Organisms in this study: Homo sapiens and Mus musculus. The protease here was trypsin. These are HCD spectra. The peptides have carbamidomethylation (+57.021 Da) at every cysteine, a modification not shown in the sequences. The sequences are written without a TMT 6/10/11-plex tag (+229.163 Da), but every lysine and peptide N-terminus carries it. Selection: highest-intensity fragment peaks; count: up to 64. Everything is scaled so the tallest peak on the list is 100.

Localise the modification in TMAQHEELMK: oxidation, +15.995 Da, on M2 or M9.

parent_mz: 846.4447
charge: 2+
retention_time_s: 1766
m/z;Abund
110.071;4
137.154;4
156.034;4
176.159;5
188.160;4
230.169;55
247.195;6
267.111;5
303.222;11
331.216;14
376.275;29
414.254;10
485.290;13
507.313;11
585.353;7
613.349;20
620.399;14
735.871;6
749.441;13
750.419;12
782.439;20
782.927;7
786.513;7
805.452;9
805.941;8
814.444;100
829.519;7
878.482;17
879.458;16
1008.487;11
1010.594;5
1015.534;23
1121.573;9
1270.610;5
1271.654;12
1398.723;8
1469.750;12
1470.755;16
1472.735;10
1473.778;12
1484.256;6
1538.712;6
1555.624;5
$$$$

Assigned site M2: TM[Oxidation]AQHEELMK. y3 at 620.399, y5 at 878.482 and y6 at 1015.534 will fit M2 but will not fit M9.

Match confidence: 99%
Assigned peaks: 110.071 is imm(H); 230.169 is cleaved tag; 303.222 is a1; 331.216 is b1; 376.275 is y1; 414.254 is b2-CH4SO; 485.290 is b3-CH4SO; 507.313 is y2; 613.349 is b4-CH4SO; 620.399 is y3; 749.441 is y4; 814.444 is precursor-CH4SO²⁺; 878.482 is y5; 1008.487 is b7-CH4SO; 1015.534 is y6; 1121.573 is b8-CH4SO